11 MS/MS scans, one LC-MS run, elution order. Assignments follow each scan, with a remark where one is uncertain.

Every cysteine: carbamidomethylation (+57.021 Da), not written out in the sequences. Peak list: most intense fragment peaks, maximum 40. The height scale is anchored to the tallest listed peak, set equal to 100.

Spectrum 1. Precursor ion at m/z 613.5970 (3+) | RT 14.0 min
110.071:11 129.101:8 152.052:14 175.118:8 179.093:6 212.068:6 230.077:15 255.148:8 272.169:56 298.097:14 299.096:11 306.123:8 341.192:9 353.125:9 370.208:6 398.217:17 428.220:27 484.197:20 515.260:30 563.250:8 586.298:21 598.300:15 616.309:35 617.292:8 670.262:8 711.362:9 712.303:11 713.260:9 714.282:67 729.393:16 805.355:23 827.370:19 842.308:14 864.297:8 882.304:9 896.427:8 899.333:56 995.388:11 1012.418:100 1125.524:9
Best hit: DNSVCHEGIITSSS(ph)PR
Probability correct: 95%
Ion assignments:
y1 +R	175.118
y2 +P	272.169
y6	714.282
y7 +I	827.370
y12++	712.303
y14++ +SV	805.355
b2 +DN	230.077
b6	713.260
b7 +E	842.308
b8 +G	899.333
b9 +I	1012.418
b10++ +I	563.250
y2-NH3	255.148
y3-H3PO4	341.192
y4-H3PO4	428.220
y5-H3PO4	515.260
y6-H3PO4	616.309
y7-H3PO4	729.393
b2-H2O	212.068
b3-H2O	299.096
b8-NH3	882.304
b9-NH3	995.388
int. CH	298.097
int. SVCH	484.197
imm H	110.071

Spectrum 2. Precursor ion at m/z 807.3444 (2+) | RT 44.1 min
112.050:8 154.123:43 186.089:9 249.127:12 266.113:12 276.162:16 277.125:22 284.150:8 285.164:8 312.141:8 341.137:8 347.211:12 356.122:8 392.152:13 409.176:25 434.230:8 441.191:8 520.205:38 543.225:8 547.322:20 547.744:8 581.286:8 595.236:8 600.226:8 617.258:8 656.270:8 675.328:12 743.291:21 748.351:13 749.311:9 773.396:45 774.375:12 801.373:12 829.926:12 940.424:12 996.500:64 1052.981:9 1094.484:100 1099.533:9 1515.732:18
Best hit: FEDQPGS(ph)PESLATR
Probability correct: 99%
Ion assignments:
y2 +TR	276.162
y5 +SLA	547.322
y8 +S(ph)PE	940.424
y10 +PG	1094.484
y10++	547.744
b3 +FED	392.152
b4 +Q	520.205
b5 +P	617.258
y10-H3PO4	996.500
b5-NH3	600.226
b6-H2O	656.270
b7-H3PO4	743.291
a2	249.127

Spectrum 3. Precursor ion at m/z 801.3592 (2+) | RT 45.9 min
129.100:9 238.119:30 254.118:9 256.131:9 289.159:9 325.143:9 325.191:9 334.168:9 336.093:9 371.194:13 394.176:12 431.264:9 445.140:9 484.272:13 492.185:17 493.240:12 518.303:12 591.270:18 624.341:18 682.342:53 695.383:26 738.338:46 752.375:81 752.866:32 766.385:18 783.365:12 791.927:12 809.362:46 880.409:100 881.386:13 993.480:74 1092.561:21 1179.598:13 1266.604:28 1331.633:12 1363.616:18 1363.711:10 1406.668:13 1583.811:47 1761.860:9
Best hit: S(ph)APSSVLAAFVDDDK
Probability correct: 99%
Ion assignments:
y4	492.185
y5 +V	591.270
y6 +F	738.338
y7 +A	809.362
y8 +A	880.409
y9 +L	993.480
y10 +V	1092.561
y11 +S	1179.598
y12 +S	1266.604
y13++ +P	682.342
b3 +S(ph)AP	336.093
b3-H3PO4	238.119
b7-H3PO4	624.341
b8-H3PO4	695.383
parent-H3PO4++	752.375
int. APS	256.131
int. PSSV	371.194

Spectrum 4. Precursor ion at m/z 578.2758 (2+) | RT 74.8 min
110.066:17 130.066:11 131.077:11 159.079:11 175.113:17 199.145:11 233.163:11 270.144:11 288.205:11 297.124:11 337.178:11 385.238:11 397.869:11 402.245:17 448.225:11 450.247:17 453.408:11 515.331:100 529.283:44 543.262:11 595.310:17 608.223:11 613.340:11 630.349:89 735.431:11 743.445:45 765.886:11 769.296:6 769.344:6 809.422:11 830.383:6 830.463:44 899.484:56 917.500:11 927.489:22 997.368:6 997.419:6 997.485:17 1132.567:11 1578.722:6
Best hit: SAS(ph)SLDLNLR
Probability correct: 85%
Runners-up: SASS(ph)LDLNLR, 15%
Ion assignments (first sequence):
y2 +LR	288.205
y3 +N	402.245
y4 +L	515.331
y5 +D	630.349
y6 +L	743.445
y7 +S	830.463
y8 +S(ph)	997.485
b2 +SA	159.079
y5-NH3	613.340
y8-H3PO4	899.484
y8-H3PO4++	450.247
parent-H3PO4++	529.283

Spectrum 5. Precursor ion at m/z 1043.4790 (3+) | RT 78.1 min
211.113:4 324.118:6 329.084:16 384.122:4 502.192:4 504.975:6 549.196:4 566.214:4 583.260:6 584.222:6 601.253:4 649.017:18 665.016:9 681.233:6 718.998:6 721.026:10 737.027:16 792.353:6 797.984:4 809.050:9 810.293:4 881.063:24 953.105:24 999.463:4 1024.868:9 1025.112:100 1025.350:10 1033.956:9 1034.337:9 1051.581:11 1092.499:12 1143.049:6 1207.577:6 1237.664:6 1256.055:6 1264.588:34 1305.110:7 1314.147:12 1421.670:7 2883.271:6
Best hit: NGDNTVNETVSEDQTATDGEPLHDVETIK
Probability correct: 90%
Ion assignments:
y9	1051.581
y11 +GE	1237.664
y18++	999.463
y20++ +VS	1092.499
y21++ +T	1143.049
y22++ +E	1207.577
y23++ +N	1264.588
y26++ +NTV	1421.670
b5	502.192
b6 +V	601.253
y23-NH3++	1256.055
y24-H2O++	1305.110
b4-NH3	384.122
b6-NH3	584.222

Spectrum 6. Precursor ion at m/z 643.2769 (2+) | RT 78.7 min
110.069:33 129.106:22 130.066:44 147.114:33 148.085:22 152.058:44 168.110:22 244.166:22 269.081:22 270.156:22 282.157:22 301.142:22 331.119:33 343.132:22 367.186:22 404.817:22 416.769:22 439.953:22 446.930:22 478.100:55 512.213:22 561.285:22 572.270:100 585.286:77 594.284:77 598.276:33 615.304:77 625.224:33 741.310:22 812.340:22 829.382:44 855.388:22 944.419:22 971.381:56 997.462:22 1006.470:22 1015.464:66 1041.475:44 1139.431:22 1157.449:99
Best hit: KWNSEETS(ph)PK
Probability correct: 50%
Runners-up: KWNS(ph)EETSPK, 35%; KWNSEET(ph)SPK, 15%
Ion assignments (first sequence):
y1 +K	147.114
y2 +P	244.166
y4 +TS(ph)	512.213
y8	971.381
y9 +W	1157.449
b9	1139.431
b8-H3PO4	944.419
b9-H3PO4	1041.475
parent-H3PO4++	594.284

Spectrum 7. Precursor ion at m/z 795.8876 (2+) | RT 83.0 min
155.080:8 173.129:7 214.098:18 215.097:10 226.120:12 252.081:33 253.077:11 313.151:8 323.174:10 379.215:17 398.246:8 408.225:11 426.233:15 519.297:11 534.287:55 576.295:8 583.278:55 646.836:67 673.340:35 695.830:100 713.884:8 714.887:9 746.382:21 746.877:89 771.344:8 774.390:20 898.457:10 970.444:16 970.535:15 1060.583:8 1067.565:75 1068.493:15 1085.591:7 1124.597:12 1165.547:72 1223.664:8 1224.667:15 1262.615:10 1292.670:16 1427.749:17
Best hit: SIPGAPPVTPAGS(ph)FGR
Probability correct: 85%
Ion assignments:
y3 +FGR	379.215
y10	1068.493
y11 +P	1165.547
y11++	583.278
y14++ +PGA	695.830
b5	426.233
y6-H3PO4	576.295
y7-H3PO4	673.340
y8-H3PO4	774.390
y11-H3PO4	1067.565
y11-H3PO4++	534.287
y14-H3PO4	1292.670
y14-H3PO4++	646.836
b5-H2O	408.225
b11-H2O	970.535
a2	173.129
int. PGA	226.120
int. PGAP	323.174
int. PGAPPV	519.297

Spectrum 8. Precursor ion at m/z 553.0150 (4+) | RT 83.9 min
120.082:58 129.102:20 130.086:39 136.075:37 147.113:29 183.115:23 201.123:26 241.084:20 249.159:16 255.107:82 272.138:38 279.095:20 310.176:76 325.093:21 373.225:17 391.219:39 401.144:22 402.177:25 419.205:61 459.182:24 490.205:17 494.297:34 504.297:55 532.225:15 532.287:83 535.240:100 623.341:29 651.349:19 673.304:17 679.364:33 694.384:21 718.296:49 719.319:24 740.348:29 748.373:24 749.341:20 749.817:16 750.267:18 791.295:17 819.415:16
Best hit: unknown

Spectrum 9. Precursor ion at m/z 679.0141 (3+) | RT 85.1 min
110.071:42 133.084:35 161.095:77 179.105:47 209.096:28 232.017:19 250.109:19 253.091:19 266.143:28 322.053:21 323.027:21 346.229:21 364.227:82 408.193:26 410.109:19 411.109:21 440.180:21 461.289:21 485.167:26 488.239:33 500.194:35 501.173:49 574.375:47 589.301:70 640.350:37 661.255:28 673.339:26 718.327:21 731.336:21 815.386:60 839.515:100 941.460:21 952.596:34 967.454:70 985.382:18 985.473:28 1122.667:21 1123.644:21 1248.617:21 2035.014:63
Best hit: LIHPLPPAITS(ph)PETSPER
Probability correct: 70%
Runners-up: LIHPLPPAIT(ph)SPETSPER, 20%
Ion assignments (first sequence):
y4	488.239
y5 +T	589.301
y6 +E	718.327
y7 +P	815.386
y7++	408.193
y13++	731.336
b4	461.289
b5 +L	574.375
b8 +PPA	839.515
b9 +I	952.596
y9-H3PO4	985.473
b3-H2O	346.229
b11-H3PO4	1122.667
parent-NH3+++	673.339
parent	2035.014
imm H	110.071

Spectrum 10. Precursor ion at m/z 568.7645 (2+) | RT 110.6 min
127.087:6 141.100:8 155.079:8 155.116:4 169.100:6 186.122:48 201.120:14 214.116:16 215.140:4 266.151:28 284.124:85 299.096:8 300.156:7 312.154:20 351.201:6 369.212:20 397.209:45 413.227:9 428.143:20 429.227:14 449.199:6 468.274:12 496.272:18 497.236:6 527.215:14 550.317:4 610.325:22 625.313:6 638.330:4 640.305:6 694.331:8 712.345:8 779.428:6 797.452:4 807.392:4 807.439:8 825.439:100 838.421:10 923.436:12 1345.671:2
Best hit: unidentified

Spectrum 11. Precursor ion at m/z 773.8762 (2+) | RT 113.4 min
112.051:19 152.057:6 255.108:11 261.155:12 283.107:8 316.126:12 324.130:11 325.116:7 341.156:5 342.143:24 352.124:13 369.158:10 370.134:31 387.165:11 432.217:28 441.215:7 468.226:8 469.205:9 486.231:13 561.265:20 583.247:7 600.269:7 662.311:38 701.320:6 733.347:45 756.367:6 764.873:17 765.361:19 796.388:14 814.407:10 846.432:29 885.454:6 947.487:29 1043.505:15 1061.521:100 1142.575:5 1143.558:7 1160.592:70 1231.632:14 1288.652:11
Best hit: SGNGAVNTLATEGNNK
Probability correct: 99%
Ion assignments:
y2 +NK	261.155
y4 +GN	432.217
y5 +E	561.265
y6 +T	662.311
y7 +A	733.347
y8 +L	846.432
y9 +T	947.487
y10 +N	1061.521
y11 +V	1160.592
y12 +A	1231.632
y13 +G	1288.652
b4	316.126
b5 +A	387.165
b6 +V	486.231
b7 +N	600.269
b8 +T	701.320
b9 +L	814.407
b10 +A	885.454
y10-H2O	1043.505
y11-H2O	1142.575
y11-NH3	1143.558
b5-H2O	369.158
b5-NH3	370.134
b6-H2O	468.226
b6-NH3	469.205
b7-NH3	583.247
b9-H2O	796.388
parent-H2O++	764.873
parent-NH3++	765.361

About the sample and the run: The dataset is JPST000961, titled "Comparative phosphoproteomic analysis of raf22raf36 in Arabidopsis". Sampled organism(s): Arabidopsis thaliana. Protease: trypsin. MS used: TripleTOF 5600.